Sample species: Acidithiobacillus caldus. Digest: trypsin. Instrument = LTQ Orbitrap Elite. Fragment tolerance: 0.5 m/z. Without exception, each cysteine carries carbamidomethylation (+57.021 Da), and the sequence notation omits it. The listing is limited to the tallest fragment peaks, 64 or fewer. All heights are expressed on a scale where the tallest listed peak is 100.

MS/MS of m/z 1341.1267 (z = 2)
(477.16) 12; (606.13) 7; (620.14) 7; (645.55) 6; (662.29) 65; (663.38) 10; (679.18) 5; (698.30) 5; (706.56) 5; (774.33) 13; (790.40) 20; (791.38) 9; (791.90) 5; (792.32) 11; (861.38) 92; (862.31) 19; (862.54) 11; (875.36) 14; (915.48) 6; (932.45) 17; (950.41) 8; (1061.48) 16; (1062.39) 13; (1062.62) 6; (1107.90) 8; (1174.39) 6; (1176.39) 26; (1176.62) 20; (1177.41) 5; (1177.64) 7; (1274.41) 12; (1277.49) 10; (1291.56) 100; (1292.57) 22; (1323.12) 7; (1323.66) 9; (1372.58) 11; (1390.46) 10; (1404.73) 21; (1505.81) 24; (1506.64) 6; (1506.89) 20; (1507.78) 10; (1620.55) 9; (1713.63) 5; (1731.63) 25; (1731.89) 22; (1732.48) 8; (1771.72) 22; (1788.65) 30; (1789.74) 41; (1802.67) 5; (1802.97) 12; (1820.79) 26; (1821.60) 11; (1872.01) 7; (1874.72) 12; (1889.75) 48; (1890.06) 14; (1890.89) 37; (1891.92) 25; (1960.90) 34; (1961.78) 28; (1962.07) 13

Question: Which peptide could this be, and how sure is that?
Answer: GIYVCGAATGPETIDDSIAQGQSAGSR
Certainty: 0.99

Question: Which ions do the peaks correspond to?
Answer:
477.16 y5
662.29 y7
790.40 y8
861.38 y9
1061.48 y11
1291.56 y13
1404.73 y14
1731.63 y17
1788.65 y18
1889.75 y19
1960.90 y20
1174.39 y24++
792.32 b8
950.41 b10
1277.49 b13
1390.46 b14
1620.55 b16
1820.79 b18
1713.63 y17-H2O
1771.72 y18-NH3
1872.01 y19-H2O
774.33 b8-H2O
875.36 b9-H2O
932.45 b10-H2O
1372.58 b14-H2O
1802.97 b18-H2O
1176.39 y12 or b12
1505.81 y15 or b15
663.38 y7 isotope
791.38 y8 isotope
862.31 y9 isotope
1062.39 y11 isotope
1292.57 y13 isotope
1821.60 b18 isotope
1961.78 y20 isotope